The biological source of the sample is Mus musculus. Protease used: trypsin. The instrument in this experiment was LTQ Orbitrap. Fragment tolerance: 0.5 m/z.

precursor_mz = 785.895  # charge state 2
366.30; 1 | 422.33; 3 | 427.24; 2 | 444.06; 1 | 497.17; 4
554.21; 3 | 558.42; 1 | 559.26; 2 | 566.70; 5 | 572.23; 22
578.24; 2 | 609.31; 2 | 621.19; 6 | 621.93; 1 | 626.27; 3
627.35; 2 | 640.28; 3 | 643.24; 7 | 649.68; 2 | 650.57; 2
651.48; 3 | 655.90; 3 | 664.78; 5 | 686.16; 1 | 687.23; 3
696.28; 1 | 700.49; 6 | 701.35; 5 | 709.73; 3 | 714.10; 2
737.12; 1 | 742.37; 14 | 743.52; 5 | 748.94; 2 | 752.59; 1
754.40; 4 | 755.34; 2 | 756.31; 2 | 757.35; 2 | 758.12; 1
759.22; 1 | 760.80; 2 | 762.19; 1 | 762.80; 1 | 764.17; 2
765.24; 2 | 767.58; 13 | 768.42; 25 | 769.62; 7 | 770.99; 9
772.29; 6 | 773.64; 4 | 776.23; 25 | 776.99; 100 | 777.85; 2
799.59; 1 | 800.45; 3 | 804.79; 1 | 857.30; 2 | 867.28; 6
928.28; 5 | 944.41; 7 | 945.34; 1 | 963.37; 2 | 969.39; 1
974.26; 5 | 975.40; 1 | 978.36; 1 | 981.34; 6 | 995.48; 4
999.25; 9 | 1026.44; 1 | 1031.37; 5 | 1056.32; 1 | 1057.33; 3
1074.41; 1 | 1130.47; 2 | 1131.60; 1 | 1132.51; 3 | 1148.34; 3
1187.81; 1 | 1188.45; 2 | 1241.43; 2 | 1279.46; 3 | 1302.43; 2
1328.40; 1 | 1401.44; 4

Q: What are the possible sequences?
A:
1. QYFHQLQEMNVK[Label:13C(6)] - near certain, 99%

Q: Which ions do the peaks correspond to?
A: 497.17 (y_4); 609.31 (y_5-NH3); 626.27 (y_5); 640.28 (y_10++); 687.23 (b_5-NH3); 754.40 (y_6); 755.34 (y_6 iso1); 776.99 (precursor-H2O++); 800.45 (b_6-NH3); 867.28 (y_7); 928.28 (b_7-NH3); 995.48 (y_8); 1057.33 (b_8-NH3); 1132.51 (y_9); 1188.45 (b_9-NH3); 1401.44 (b_11-NH3)

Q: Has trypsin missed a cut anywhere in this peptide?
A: Missed sites: 0.

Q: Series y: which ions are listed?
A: y4, y5, y6, y7, y8, y9 and y10.

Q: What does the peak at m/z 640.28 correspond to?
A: Assignment for m/z 640.28: y_10++, i.e. the last 10 residues (FHQLQEMNVK), charge 2+.

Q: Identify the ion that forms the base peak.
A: The signal at m/z 776.99 is annotated precursor-H2O++: the whole peptide after loss of water.